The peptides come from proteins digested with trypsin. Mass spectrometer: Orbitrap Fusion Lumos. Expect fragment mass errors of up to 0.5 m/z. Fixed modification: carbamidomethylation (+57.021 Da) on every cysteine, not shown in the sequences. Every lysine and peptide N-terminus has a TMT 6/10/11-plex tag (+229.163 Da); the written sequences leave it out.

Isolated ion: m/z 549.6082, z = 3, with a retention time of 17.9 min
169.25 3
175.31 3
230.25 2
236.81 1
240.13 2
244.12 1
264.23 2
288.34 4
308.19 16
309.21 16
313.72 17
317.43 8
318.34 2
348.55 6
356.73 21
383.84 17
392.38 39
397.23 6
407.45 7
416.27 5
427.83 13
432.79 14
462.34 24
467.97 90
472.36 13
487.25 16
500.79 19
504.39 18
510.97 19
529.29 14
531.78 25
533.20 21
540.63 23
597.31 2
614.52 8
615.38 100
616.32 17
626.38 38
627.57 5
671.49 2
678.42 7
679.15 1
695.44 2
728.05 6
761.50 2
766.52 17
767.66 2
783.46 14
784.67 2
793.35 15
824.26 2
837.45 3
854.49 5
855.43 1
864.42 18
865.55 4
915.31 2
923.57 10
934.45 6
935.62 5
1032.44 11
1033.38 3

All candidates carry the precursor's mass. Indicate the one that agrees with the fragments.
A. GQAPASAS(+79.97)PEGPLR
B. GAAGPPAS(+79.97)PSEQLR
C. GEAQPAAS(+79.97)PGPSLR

Best fit: C
Series b and y, matched ions: 4 for A, 4 for B and 19 for C.

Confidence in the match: 0.99
Marked peaks:
288.34,y2
308.19,b4++
313.72,y6++
356.73,b5++
383.84,y8-H3PO4++
392.38,b6++
397.23,y7++
416.27,b2
427.83,b7++
432.79,y8++
462.34,b8-H3PO4++
467.97,y10-H3PO4++ or y9++
472.36,y4
487.25,b3
510.97,b9-H3PO4++
529.29,y5
531.78,y11-H3PO4++
597.31,b4-H2O
615.38,b4
626.38,y6
627.57,y6 iso1
728.05,b13-H2O++
766.52,y8-H3PO4 or b6-NH3
783.46,b6
793.35,y7
854.49,b7
855.43,b7 iso1
864.42,y8
865.55,y8 iso1
923.57,b8-H3PO4
934.45,y10-H3PO4
1032.44,y10
1033.38,y10 iso1